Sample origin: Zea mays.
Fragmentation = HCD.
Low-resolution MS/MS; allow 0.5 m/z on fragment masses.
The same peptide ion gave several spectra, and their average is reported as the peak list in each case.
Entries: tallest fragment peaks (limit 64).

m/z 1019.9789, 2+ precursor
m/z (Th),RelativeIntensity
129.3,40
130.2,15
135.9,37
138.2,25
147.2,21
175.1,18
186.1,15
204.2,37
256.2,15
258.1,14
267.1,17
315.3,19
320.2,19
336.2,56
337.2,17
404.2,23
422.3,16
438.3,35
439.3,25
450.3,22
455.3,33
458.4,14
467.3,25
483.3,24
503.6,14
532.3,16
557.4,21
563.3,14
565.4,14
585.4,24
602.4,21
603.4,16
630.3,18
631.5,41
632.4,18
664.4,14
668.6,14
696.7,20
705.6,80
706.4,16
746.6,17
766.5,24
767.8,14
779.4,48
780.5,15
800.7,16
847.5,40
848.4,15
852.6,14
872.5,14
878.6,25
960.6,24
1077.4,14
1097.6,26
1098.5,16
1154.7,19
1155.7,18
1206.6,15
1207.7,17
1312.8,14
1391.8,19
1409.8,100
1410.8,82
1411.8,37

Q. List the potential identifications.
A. YGDFFPGTGHITDVGAAEGK
How sure: 99%

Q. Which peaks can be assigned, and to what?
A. y1 147.2; y2-H2O 186.1; y2 204.2; y3-H2O 315.3; b3 336.2; y4 404.2; a4 455.3; y5-NH3 458.4; b4 483.3; y6 532.3; a5 602.4; b5 630.3; y7 631.5; y7 M+1 632.4; y15²⁺ 705.6; y8 746.6; y9 847.5; y9 M+1 848.4; y17²⁺ 852.6; y10 960.6; y11 1097.6; y11 M+1 1098.5; y12 1154.7; y14 1312.8; y15-H2O 1391.8; y15 1409.8; y15 M+1 1410.8

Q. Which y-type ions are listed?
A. y1, y2, y4, y6, y7, y8, y9, y10, y11, y12, y14, y15 and y17.

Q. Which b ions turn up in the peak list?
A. b3, b4 and b5.

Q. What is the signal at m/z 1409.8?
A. For m/z 1409.8, the assignment is y15: the last 15 residues (PGTGHITDVGAAEGK), charge 1+.